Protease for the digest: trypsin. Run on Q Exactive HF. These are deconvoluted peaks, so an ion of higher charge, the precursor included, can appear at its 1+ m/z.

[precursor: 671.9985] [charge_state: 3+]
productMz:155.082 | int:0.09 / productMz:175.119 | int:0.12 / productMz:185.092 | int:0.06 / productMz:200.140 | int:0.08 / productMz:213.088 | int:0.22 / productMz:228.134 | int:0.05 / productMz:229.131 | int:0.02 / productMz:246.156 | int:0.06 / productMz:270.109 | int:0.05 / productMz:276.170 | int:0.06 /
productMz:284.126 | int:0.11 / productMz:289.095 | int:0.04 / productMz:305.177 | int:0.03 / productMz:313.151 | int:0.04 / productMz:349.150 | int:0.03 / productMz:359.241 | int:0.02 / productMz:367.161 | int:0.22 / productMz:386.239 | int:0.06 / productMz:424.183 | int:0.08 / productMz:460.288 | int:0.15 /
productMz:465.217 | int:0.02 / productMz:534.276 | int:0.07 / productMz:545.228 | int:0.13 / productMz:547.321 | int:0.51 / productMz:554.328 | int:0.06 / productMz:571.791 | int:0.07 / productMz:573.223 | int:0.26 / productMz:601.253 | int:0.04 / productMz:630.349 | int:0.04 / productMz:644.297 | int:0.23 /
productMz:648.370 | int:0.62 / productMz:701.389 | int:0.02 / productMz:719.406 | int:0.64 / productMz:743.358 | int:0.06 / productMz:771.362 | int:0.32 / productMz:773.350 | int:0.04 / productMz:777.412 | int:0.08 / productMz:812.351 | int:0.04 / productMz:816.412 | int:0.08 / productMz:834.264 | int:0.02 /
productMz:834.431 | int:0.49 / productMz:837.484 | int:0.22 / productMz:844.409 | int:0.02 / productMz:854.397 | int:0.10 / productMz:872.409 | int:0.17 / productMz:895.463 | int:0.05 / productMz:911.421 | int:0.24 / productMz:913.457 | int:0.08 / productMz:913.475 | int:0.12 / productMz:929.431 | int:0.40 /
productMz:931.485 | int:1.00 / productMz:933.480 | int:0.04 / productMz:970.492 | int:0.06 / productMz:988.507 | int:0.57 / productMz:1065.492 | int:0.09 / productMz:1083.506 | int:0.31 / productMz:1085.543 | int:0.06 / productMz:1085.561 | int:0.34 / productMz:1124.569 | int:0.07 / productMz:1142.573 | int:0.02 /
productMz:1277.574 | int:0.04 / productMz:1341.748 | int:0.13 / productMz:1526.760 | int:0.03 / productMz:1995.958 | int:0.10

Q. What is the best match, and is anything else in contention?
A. AGC(cam)FHVVTGPGPDATSTIAR
Confidence: confident

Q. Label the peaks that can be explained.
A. 155.082: internal GP | 175.119: y1 | 185.092: internal PD-28 | 213.088: internal PD | 229.131: y2-17 | 246.156: y2 | 270.109: internal GPD | 284.126: internal PDA | 289.095: b3 | 313.151: internal TGPG | 359.241: y3 | 367.161: internal PGPD | 460.288: y4 | 465.217: b9(2+) | 534.276: y11-18(2+) | 545.228: a5 | 547.321: y5 | 571.791: y12(2+) | 573.223: b5 | 648.370: y6 | 701.389: y7-18 | 719.406: y7 | 771.362: b7 | 834.431: y8 | 844.409: a8 | 854.397: b8-18 | 872.409: b8 | 911.421: b9-18 | 913.475: y9-18 | 929.431: b9 | 931.485: y9 | 970.492: y10-18 | 988.507: y10 | 1065.492: b11-18 | 1083.506: b11 | 1085.561: y11 | 1124.569: y12-18 | 1142.573: y12 | 1277.574: b13-18

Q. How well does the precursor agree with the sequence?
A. The deviation from the calculated m/z of 671.9985 is -0.1 ppm.

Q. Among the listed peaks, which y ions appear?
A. y1, y2, y3, y4, y5, y6, y7, y8, y9, y10, y11 and y12.

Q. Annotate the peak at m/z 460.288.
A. The ion y4 gives the peak at m/z 460.288; it corresponds to the last 4 residues (TIAR), charge 1+.

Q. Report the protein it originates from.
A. Aspartate aminotransferase (BJF96_g9095, A0AA45AHJ9), residues 303 to 322 (not unique: other genes encoding it, 1).